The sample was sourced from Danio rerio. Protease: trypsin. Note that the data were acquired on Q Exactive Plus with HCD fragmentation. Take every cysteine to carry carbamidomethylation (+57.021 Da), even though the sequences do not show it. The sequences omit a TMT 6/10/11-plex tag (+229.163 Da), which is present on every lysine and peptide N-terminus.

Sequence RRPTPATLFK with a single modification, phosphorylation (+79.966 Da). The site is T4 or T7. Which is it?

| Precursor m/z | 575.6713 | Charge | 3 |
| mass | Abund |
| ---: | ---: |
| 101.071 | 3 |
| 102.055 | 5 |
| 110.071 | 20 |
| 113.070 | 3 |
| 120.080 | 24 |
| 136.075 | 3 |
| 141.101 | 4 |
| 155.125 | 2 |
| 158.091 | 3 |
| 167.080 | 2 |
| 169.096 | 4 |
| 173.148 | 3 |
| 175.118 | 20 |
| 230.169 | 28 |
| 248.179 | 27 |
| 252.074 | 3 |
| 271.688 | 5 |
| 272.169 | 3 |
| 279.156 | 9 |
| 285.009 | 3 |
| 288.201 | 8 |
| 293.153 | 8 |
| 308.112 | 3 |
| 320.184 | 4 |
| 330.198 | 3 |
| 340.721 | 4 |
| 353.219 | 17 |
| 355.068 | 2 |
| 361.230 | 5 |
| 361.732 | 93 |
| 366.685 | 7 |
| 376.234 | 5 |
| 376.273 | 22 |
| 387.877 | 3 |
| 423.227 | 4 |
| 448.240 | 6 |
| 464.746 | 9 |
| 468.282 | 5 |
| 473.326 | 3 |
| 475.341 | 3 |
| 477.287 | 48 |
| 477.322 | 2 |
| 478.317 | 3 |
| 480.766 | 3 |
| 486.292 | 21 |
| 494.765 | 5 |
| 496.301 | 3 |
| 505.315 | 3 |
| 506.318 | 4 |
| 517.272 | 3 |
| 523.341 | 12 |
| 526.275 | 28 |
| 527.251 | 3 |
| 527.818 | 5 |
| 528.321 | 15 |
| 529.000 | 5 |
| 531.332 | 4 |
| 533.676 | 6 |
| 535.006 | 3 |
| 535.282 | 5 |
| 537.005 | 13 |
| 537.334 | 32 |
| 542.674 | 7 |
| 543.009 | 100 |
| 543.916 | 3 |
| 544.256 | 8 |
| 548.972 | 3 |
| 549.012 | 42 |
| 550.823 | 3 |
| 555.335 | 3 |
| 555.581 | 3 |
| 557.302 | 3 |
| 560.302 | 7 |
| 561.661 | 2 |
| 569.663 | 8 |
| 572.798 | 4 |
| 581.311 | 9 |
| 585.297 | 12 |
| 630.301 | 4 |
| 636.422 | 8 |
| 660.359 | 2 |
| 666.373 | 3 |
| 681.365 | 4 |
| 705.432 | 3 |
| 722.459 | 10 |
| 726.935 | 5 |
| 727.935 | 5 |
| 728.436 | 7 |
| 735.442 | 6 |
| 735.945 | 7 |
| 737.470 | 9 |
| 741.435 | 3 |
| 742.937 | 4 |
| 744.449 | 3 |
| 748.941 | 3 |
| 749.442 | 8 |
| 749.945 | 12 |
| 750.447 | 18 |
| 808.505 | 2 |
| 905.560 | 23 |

The site that agrees with b6++ at 494.765, y4 at 737.470 and y6 at 905.560 is T4 and not T7. The modification is located at T4, i.e. RRPT[+79.9663]PATLFK.

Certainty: very strong
Annotated peaks:
120.08	F immonium
230.17	intact tag
271.69	b2++
361.73	b4-H3PO4++
376.27	y1
494.77	b6++
496.30	b7-H3PO4++
506.32	y2-NH3
523.34	y2
535.28	y7-NH3++
543.01	p-H3PO4+++
569.66	p-H2O+++
636.42	y3
722.46	b4-H3PO4
737.47	y4
808.51	y5
905.56	y6